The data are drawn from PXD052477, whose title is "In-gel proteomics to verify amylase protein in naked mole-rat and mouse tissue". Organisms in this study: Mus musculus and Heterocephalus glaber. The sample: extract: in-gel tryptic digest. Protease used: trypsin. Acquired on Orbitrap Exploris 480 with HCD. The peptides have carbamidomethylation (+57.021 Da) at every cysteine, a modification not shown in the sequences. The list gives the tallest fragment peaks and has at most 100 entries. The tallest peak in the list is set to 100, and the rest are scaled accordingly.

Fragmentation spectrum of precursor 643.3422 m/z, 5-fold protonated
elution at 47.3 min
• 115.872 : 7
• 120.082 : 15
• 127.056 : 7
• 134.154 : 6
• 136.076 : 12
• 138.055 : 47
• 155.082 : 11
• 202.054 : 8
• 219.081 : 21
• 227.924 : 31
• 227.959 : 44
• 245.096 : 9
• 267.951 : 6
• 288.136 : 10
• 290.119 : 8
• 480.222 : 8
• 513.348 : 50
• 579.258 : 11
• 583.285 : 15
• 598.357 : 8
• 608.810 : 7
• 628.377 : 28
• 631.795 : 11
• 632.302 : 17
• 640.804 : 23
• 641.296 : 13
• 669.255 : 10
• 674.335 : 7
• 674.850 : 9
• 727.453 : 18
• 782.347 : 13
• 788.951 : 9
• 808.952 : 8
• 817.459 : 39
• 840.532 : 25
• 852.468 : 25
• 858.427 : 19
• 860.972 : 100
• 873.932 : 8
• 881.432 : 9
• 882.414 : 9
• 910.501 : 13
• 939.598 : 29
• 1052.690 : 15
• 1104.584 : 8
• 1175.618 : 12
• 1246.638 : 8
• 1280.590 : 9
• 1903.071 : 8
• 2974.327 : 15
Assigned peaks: Y immonium at 136.076, b2-CH4SO at 155.082, b2 at 219.081, b3 at 290.119, internal DNHL at 480.222, y4 at 513.348, y5 at 628.377, b12-H2O²⁺ at 631.795, b12-H2O²⁺ 13C at 632.302, b12²⁺ at 640.804, y6 at 727.453, y14²⁺ at 788.951, y15-NH3²⁺ at 808.952, y15²⁺ at 817.459, y7 at 840.532, y16-NH3²⁺ at 852.468, y16²⁺ at 860.972, y17²⁺ at 910.501, y8 at 939.598, y9 at 1052.690, b12 at 1280.590
Ranking:
#1 AM[+15.9949]ADALLDRGYSLVSGGTDNHLVLVDLRPK (prob. 90%)
Modifications: oxidation on M2; Elemental formula: C139H230N40O45S; Theoretical neutral mass: 3211.6659 Da; Mass error: +2.7 ppm; Bond coverage: 13 of 29; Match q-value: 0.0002; Observed mass: 3211.675 Da